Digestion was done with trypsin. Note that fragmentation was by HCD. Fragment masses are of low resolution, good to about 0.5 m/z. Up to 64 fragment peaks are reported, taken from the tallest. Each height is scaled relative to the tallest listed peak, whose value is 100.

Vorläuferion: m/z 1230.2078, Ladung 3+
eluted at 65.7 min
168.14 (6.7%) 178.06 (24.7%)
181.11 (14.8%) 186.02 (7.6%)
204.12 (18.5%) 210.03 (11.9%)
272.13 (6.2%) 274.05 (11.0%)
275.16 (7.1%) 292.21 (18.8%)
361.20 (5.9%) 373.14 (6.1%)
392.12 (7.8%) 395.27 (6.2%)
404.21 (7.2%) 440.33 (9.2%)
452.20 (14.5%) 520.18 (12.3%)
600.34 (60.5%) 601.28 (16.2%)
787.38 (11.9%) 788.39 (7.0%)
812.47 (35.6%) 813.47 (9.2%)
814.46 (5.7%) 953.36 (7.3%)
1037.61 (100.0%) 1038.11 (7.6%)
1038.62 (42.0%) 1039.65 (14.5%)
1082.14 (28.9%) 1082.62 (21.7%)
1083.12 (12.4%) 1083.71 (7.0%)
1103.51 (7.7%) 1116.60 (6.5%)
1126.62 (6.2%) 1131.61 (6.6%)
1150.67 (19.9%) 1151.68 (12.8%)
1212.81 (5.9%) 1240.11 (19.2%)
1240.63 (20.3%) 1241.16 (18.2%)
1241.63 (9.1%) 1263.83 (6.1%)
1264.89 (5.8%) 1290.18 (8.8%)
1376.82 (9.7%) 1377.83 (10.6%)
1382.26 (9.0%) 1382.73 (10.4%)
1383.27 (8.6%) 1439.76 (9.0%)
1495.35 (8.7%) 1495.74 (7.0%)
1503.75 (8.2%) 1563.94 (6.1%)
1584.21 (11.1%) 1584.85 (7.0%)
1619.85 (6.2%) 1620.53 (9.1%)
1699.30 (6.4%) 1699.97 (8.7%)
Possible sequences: {"YQC[Carbamidomethyl]AC[Carbamidomethyl]QDGQVGC[Carbamidomethyl]VPRC[Carbamidomethyl]EEDLLLPQPDC[Carbamidomethyl]PAPR": 0.99}
Modified residues: carbamidomethylation on C3, carbamidomethylation on C5, carbamidomethylation on C12, carbamidomethylation on C16 and carbamidomethylation on C27 | Molecular formula: C151H238N46O52S5 | Calculated monoisotopic mass: 3687.5997 Da | Mass error: +0.5 ppm | Matched intensity: 47% | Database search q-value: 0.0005 | Stretches of unproven order: Y1-Q2, Q6-D7, G8-V10, G11-C12, P14-D19, P23-Q24, P25-D26, P28-A29, P30-R31
Peaks accounted for: 1037.61 (y9), 600.34 (y5), 812.47 (y7), 1082.14 (y18++), 1150.67 (y10), 1240.11 (y21++), 292.21 (b2), 601.28 (y5 iso1), 452.20 (b3), 1151.68 (y10 iso1), 1584.21 (y27++), 1376.82 (y12), 440.33 (y4), 813.47 (y7 iso1), 1382.26 (y24++), 1503.75 (y26++), 1131.61 (y19++), 1699.30 (y29++), 272.13 (y2), 1263.83 (y11), 1264.89 (y11 iso1)